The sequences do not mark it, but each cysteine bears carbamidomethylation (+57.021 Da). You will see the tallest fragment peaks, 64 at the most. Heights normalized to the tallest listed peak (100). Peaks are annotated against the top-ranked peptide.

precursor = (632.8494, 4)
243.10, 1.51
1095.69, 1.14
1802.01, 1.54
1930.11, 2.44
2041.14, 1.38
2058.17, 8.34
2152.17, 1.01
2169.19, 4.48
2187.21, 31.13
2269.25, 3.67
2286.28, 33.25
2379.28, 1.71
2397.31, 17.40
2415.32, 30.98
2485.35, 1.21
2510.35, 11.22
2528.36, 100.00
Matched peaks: 1802.01 [y14], 1930.11 [y15], 2058.17 [y16], 2187.21 [y17], 2286.28 [y18], 2415.32 [y19], 243.10 [b2], 2041.14 [y16-NH3], 2169.19 [y17-H2O], 2269.25 [y18-NH3], 2397.31 [y19-H2O], 2528.36 [precursor]
Sequence: [Acetyl]-AEVEQKKKRTFRKFTYRGVD 90%
Share of listed intensity explained: 94%
Protein: Small ribosomal subunit protein uS19 (RPS15, P62841)
Neutral mass: 2527.368 Da

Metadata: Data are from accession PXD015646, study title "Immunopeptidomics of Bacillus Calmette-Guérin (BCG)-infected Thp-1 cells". The peptides went into the measurement without being digested by a protease. Instrument: Orbitrap Fusion Lumos.